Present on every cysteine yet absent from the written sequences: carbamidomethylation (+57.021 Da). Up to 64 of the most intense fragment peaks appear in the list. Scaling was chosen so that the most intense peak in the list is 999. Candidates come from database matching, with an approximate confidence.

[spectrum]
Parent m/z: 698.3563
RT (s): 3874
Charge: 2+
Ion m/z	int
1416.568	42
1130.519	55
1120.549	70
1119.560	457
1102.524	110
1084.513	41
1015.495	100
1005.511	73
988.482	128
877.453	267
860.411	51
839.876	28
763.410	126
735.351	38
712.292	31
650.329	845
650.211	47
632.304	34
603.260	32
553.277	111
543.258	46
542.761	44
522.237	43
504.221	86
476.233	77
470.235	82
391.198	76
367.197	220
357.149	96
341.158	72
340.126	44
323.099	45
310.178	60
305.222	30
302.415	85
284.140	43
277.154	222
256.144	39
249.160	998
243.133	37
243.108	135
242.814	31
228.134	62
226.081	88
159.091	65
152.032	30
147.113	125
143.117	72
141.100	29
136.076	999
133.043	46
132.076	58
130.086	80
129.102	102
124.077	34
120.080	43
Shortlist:
1. YINQNLPWGYK	very high
Elemental formula: C67H94N16O17
Mass error: -0.2 ppm
Matched intensity: 80%
Bonds covered: 9 of 10
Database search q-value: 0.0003
Species: Homo sapiens
Order not fixed by the main ion series: Y1-I2
Fragment matches:
immonium Y 136.076
a2+ 249.160
y5+ 650.329
y9+ 1119.560
y7+ 877.453
b2+ 277.154
y3+ 367.197
internal NQ 243.108
y8-NH3+ 988.482
y6+ 763.410
y1+ 147.113
y4+ 553.277
y9-NH3+ 1102.524
y1-H2O+ 129.102
internal NQN 357.149
internal PWGY 504.221
internal INQN 470.235
y1-NH3+ 130.086
b3+ 391.198
y8+ 1005.511
internal PWG 341.158
immonium W 159.091
internal IN 228.134
y2+ 310.178
internal PW 284.140
internal PW-CO 256.144

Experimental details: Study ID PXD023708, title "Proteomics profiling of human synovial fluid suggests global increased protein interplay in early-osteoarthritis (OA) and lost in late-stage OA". The specimen is from Homo sapiens. Experimental condition: material: synovial fluid; clinical group: knee osteoarthritis. Proteolytic enzyme: trypsin. Acquired on Q Exactive HF-X with HCD.